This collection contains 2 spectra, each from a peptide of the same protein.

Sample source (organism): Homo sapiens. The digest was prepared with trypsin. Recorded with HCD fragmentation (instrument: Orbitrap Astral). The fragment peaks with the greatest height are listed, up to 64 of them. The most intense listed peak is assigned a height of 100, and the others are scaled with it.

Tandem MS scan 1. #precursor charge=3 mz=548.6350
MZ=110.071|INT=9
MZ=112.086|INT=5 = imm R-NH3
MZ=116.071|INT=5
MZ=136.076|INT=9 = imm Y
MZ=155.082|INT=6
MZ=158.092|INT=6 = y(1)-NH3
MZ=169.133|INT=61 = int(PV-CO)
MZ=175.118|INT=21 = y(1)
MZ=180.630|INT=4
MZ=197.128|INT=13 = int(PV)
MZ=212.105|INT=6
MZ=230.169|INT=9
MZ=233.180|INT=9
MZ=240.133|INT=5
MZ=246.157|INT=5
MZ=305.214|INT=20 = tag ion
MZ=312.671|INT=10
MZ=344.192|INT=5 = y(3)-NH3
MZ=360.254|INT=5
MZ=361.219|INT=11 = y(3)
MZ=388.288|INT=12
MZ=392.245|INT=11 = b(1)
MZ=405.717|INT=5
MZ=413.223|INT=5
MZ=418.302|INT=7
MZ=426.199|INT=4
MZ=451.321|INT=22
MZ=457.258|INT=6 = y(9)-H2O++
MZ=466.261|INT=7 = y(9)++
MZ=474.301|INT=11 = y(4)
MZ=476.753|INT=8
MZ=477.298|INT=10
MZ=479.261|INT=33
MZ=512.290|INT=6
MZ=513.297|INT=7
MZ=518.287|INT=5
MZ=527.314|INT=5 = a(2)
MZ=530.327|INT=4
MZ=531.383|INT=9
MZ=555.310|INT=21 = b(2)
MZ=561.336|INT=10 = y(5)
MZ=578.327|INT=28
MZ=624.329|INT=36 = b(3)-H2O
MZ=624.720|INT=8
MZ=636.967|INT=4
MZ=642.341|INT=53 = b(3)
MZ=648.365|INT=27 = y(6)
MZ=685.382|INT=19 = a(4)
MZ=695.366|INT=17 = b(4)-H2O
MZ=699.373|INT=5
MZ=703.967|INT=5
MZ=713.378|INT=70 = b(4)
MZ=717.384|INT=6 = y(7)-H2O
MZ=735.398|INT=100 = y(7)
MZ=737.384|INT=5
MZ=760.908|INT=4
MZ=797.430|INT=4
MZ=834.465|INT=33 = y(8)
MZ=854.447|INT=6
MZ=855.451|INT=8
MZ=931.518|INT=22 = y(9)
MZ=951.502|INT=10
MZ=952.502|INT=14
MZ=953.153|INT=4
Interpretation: [TMTpro]-SYSAPVSSSLSVR
Conf.: confident, 99%

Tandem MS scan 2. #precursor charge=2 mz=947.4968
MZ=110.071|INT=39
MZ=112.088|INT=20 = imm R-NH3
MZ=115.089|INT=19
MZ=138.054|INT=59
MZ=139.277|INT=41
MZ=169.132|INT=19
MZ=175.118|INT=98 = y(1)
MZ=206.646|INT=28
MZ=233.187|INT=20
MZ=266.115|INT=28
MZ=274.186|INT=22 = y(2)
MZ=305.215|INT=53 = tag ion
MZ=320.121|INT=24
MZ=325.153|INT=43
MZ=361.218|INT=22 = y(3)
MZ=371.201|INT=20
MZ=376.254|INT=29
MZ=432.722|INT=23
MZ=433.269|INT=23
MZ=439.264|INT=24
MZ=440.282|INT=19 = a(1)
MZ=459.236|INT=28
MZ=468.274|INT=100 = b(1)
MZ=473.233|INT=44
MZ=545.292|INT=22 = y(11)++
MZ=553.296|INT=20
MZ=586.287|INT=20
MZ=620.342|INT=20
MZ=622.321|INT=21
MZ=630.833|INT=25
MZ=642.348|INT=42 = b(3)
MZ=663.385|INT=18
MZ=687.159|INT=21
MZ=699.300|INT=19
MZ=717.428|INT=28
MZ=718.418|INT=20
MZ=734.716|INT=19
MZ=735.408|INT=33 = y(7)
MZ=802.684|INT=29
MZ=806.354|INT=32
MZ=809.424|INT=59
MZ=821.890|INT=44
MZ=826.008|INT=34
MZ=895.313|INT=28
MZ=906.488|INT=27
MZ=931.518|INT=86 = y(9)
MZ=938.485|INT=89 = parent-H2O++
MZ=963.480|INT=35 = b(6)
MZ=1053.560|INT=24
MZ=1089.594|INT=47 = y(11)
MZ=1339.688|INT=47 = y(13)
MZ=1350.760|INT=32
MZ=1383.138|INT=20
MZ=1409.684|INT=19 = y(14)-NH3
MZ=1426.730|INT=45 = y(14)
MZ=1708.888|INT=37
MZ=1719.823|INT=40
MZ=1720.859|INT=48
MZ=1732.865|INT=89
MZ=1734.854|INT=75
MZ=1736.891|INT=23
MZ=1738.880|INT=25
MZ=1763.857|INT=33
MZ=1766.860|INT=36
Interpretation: [TMTpro]-YSSYSAPVSSSLSVR
Conf.: confident, 99%

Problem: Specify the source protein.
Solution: Neurofilament light polypeptide (NEFL, P07196).

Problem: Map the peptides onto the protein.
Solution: YSSYSAPVSSSLSVR (40-54), SYSAPVSSSLSVR (42-54).

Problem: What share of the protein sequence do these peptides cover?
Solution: The peptides cover 15 of the 543 residues, i.e. 3%.